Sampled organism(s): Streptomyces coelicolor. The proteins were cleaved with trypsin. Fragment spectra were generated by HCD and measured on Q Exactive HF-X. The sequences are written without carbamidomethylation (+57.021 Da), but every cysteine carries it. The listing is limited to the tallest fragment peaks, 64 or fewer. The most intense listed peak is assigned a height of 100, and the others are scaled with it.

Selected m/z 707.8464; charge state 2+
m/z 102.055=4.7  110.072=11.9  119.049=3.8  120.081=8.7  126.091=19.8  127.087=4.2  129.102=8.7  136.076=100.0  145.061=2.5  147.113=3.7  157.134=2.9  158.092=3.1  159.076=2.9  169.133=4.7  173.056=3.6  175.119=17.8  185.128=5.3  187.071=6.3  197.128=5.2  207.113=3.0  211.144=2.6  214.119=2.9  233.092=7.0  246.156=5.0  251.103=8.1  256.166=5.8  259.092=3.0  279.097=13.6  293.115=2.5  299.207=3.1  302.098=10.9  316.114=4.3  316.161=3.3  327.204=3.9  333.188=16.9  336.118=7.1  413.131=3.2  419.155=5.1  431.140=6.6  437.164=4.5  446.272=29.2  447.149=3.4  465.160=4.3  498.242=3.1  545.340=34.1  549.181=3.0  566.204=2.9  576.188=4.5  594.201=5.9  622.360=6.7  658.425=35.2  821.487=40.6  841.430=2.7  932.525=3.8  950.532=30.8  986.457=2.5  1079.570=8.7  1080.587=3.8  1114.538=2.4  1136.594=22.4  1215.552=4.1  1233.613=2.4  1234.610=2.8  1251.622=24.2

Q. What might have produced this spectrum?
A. YN[+0.9840]GEEYLVLSAR, very high

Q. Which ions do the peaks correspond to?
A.
mz,ion
102.055,immonium E
136.076,immonium Y
145.061,N[+0.9840]G-CO internal
158.092,y1-NH3
159.076,SA internal
173.056,N[+0.9840]G internal
175.119,y1
187.071,GE internal
246.156,y2
251.103,a2
259.092,EE internal
279.097,b2
293.115,EY internal
302.098,N[+0.9840]GE internal
316.114,GEE internal
316.161,y3-NH3
333.188,y3
336.118,b3
431.140,N[+0.9840]GEE internal
437.164,a4
446.272,y4
447.149,b4-H2O
465.160,b4
545.340,y5
576.188,b5-H2O
594.201,b5
658.425,y6
821.487,y7
932.525,y8-H2O
950.532,y8
1079.570,y9
1136.594,y10
1233.613,y11-H2O
1234.610,y11-H2O isotope
1251.622,y11

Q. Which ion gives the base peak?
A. m/z 136.076 is immonium Y: the immonium ion of tyrosine.